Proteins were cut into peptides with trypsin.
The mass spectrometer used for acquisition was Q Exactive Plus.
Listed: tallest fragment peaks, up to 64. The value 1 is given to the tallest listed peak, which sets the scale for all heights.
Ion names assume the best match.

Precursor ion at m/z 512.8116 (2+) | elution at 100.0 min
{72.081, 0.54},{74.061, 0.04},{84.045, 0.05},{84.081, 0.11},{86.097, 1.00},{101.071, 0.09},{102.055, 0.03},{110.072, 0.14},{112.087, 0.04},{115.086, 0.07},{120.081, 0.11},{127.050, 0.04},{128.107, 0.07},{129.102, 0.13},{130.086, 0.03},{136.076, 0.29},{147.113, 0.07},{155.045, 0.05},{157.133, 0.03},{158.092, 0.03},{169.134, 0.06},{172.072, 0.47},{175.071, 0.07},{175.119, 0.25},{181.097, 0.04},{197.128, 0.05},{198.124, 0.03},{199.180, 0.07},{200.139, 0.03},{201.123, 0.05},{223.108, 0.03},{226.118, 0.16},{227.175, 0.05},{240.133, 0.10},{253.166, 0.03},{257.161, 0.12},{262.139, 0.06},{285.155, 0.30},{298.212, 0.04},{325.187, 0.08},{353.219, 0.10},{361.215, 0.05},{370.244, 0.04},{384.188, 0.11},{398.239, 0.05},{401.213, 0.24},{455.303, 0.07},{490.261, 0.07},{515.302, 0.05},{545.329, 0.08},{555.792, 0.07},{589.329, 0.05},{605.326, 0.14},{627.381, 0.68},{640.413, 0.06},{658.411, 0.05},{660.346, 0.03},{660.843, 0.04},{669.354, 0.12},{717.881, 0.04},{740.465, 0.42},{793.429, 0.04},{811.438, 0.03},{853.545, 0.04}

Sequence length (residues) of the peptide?
Residue count: 9.

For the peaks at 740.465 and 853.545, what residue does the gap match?
With a residue mass of 113.084, leucine or isoleucine (L/I) matches the gap of 113.080.

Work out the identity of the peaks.
175.119	y1 +R
401.213	y3 +PE
627.381	y5 +LI
740.465	y6 +I
853.545	y7 +I
172.072	b2 +GN
285.155	b3 +I
398.239	b4 +I
158.092	y1-NH3
384.188	y3-NH3
155.045	b2-NH3
257.161	a3
370.244	a4
199.180	int II-CO
227.175	int II
84.045	imm E-H2O
86.097	imm L/I
102.055	imm E
112.087	imm R-NH3

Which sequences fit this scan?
{"GNIILIPER": 0.99}

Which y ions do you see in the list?
y1, y3, y5, y6 and y7.